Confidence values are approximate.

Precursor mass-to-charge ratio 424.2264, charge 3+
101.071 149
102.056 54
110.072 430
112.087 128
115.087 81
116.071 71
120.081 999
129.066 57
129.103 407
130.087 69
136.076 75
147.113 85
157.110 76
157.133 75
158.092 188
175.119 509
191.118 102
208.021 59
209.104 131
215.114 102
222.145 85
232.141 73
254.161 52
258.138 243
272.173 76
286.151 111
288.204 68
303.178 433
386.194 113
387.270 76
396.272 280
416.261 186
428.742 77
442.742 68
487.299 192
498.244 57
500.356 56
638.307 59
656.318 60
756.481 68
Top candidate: FAAHTGAQAIAGR (99%)
Mods: none | Mass error: -0.4 ppm | Explained intensity: 63% | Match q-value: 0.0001 | Source protein: Small ribosomal subunit protein uS11 (rps-0, Q01291) | Position in protein: 92-104 | Order not shown by the fragments: F1-A7
Interpreted peaks:
Q immonium: 101.071
H immonium: 110.072
R-NH3 immonium: 112.087
F immonium: 120.081
int. GA: 129.066
y1-H2O: 157.110
y1-NH3: 158.092
y1: 175.119
a2: 191.118
int. AH: 209.104
y2-NH3: 215.114
y2: 232.141
y3-NH3: 286.151
y3: 303.178
y4: 416.261
y5: 487.299
b7-H2O: 638.307
b7: 656.318

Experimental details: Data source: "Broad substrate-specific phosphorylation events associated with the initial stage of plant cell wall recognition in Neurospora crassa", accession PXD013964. The sample originates from Neurospora crassa. Sample details: strain: FGSC 2489; genotype: wild type; medium: Vogel's salts, pre-grown on 2% sucrose; treatment: D-glucose; dose: 2 mM; time: 2 minute; extract: IMAC phosphopeptide enrichment. The proteins were cleaved with trypsin. For these measurements the instrument was Q Exactive.